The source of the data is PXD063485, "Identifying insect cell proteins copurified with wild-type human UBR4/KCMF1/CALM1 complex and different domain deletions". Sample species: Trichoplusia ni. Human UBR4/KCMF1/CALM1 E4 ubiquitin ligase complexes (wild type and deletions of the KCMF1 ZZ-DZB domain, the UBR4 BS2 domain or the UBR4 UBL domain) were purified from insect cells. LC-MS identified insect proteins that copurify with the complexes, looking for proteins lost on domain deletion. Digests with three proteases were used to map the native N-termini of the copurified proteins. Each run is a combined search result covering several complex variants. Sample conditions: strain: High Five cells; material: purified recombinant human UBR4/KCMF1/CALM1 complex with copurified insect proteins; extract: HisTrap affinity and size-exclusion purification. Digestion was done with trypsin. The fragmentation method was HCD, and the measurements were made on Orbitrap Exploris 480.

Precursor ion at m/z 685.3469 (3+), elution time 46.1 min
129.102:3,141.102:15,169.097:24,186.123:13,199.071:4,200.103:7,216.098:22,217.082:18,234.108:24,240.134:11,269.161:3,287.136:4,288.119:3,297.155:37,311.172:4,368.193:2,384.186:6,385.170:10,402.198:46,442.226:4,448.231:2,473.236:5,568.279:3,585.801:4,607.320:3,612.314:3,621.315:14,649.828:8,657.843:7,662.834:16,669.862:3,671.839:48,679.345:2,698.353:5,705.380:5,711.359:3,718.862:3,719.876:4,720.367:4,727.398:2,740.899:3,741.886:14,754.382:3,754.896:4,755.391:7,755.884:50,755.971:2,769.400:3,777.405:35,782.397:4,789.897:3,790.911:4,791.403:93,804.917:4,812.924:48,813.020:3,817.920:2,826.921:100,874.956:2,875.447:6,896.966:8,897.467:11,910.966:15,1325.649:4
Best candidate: DRIREE(+57.02)AAATATPAAAPAQS - 15%; alternatively DRIRE(+57.02)EAAATATPAAAPAQS - 15%; alternatively (+57.02)-DRIREEAAATATPAAAPAQS - 10%; alternatively D(+57.02)RIREEAAATATPAAAPAQS - 5%; alternatively something unlisted - 55%
The doubt is over which residue is modified.
Fragment matches, assuming the first: b(16) 2+ = 826.921 | b(15) 2+ = 791.403 | b(14) 2+ = 755.884 | b(12) 2+ = 671.839 | y(4) = 402.198 | internal PAQ = 297.155 | internal PA = 169.097 | y(2) = 234.108 | y(2)-H2O = 216.098 | y(2)-NH3 = 217.082 | b(12)-H2O 2+ = 662.834 | b(18) 2+ = 910.966 | internal PA-CO = 141.102 | b(11) 2+ = 621.315 | internal PAA = 240.134 | y(4)-NH3 = 385.170 | internal AQ = 200.103 | y(4)-H2O = 384.186 | b(17) 2+ = 875.447 | y(5) = 473.236 | b(12)-NH3 = 1325.649 | b(15)-H2O 2+ = 782.397 | internal PAAA = 311.172 | b(13) 2+ = 720.367 | b(10) 2+ = 585.801 | y(3)-H2O = 287.136 | y(3)-NH3 = 288.119 | b(11)-H2O 2+ = 612.314 | b(13)-H2O 2+ = 711.359 | precursor-H2O 3+ = 679.345 | b(3)-NH3 = 368.193 | b(16)-H2O 2+ = 817.920